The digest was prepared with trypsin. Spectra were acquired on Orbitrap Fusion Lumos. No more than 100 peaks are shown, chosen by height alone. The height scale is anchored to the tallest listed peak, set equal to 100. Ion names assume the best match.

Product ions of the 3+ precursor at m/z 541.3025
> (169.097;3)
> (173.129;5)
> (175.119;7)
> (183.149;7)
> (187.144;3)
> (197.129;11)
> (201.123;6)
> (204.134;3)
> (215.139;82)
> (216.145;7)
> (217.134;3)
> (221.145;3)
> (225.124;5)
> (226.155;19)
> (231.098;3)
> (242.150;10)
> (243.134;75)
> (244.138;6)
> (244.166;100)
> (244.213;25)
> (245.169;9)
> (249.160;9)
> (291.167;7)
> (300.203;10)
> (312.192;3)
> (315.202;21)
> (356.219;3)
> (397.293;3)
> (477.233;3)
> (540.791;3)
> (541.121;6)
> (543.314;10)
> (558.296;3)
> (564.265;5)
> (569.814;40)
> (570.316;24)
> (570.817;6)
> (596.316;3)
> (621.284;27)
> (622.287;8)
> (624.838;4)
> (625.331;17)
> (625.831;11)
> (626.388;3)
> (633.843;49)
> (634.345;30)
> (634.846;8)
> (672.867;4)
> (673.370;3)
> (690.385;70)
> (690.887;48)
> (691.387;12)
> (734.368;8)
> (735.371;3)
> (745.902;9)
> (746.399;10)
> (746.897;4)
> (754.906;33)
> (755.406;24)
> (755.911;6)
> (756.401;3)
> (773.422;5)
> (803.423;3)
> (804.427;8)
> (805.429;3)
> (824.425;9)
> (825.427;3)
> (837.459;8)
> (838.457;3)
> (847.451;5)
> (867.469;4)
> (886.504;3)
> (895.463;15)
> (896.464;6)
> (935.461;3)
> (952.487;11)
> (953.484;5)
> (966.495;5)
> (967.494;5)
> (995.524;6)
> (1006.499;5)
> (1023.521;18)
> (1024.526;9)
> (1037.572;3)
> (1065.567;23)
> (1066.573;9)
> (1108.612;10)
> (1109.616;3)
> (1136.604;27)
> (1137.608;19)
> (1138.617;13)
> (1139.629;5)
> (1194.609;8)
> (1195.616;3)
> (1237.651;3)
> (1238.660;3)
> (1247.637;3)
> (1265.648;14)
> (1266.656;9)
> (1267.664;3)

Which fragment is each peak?
169.097: internal-AP, 215.139: a2, 216.145: a2 isotope, 225.124: b2-H2O, 226.155: y2-H2O, 242.150: internal-IQ, 243.134: b2, 244.138: b2 isotope, 244.166: y2, 245.169: y2 isotope, 315.202: y3, 356.219: b3, 543.314: y5, 569.814: y11 2+, 570.316: y11 2+ isotope, 570.817: y11 2+ 2nd isotope, 624.838: y12-H2O 2+, 625.331: y12-NH3 2+, 625.831: y12-NH3 2+ isotope, 633.843: y12 2+, 634.345: y12 2+ isotope, 634.846: y12 2+ 2nd isotope, 690.385: y13 2+, 690.887: y13 2+ isotope, 691.387: y13 2+ 2nd isotope, 745.902: y14-H2O 2+, 746.399: y14-NH3 2+, 746.897: y14-NH3 2+ isotope, 754.906: y14 2+, 755.406: y14 2+ isotope, 755.911: y14 2+ 2nd isotope

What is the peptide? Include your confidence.
LEIQGGIRPDVEAPK
Reliability: confident
Likely interfering peptide: SKPITVM(+15.99)LLGSGESGK (3+, m/z 540.63): 204.134: y2, 291.167: y3, 477.233: y5, 564.265: y6, 621.284: y7, 626.388: b6, 734.368: y8, 773.422: b7, 847.451: y9, 886.504: b8, 1194.609: y12